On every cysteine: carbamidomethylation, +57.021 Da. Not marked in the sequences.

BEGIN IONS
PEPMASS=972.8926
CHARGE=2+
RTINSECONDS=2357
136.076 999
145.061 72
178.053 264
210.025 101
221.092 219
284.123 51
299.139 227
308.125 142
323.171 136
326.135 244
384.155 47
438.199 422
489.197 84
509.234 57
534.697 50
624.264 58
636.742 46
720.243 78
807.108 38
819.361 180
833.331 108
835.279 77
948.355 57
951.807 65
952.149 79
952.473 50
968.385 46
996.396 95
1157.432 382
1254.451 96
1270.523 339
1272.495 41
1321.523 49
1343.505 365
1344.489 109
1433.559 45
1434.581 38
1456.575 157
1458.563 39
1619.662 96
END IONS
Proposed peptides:
1) DAPPQDPSCCSGALYYGS - 90%
Modifications: only the fixed ones | Elemental formula: C81H117N21O31S2 | Intensity explained: 57% | Bond coverage: 7 of 17 | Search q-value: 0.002 | Protein: Inter-alpha-trypsin inhibitor heavy chain H2 (ITIH2, P19823) | Taxon: Homo sapiens | Neutral mass: 1943.771 Da | Order not fixed by the main ion series: D1-P3, P4-Q5, P7-C9, C10-A13, Y16-S18
Assignments: immonium Y (136.076); int(PPQD) (438.199); b(13) (1343.505); y(3) (326.135); int(YG) (221.092); b(14) (1456.575); y(3)-H2O (308.125); int(PPQ) (323.171); b(12)-H2O (1254.451); b(15) (1619.662); y(4) (489.197); y(2)-H2O (145.061); b(6) (624.264); b(5) (509.234); b(3) (284.123); y(12) (1321.523); int(YYG) (384.155); b(9) (968.385)

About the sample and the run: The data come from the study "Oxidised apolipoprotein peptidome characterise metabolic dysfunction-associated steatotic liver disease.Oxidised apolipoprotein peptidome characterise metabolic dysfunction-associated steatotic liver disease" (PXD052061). organism=Homo sapiens. No protease was used to prepare these peptides. Measurements were performed with Q Exactive as the instrument.